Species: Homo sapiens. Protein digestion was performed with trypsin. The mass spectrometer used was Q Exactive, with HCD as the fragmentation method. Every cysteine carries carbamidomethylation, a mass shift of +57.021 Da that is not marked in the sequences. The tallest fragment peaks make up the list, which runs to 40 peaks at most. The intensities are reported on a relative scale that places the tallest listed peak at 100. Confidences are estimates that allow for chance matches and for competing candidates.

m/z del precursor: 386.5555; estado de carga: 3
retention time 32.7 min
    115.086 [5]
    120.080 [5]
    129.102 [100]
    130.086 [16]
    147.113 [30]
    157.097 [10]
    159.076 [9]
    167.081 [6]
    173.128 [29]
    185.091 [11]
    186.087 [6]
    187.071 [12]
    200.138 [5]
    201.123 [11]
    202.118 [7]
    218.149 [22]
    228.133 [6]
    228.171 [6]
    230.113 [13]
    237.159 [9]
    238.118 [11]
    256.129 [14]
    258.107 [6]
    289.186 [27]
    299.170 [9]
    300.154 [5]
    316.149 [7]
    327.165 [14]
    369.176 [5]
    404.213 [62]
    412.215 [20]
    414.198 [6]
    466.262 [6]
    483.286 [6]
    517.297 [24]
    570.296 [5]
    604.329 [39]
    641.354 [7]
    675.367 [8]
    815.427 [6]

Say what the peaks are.
m/z 129.102: y1-H2O
m/z 130.086: y1-NH3
m/z 147.113: y1
m/z 157.097: int. PS-CO
m/z 159.076: int. SA
m/z 167.081: int. PS-H2O
m/z 185.091: int. PS
m/z 187.071: int. DA
m/z 200.138: y2-H2O
m/z 201.123: y2-NH3
m/z 218.149: y2
m/z 228.171: b2
m/z 230.113: int. SAA
m/z 238.118: int. PSA-H2O
m/z 256.129: int. PSA
m/z 258.107: int. DAA
m/z 289.186: y3
m/z 300.154: int. IDA
m/z 316.149: int. SID
m/z 327.165: int. PSAA
m/z 404.213: y4
m/z 414.198: int. PSAAS
m/z 466.262: b5-NH3
m/z 517.297: y5
m/z 604.329: y6
m/z 641.354: b7
m/z 675.367: y7
m/z 815.427: y9-H2O

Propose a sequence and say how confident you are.
- VKPSAASIDAAK [99%]

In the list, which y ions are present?
y1, y2, y3, y4, y5, y6 and y7.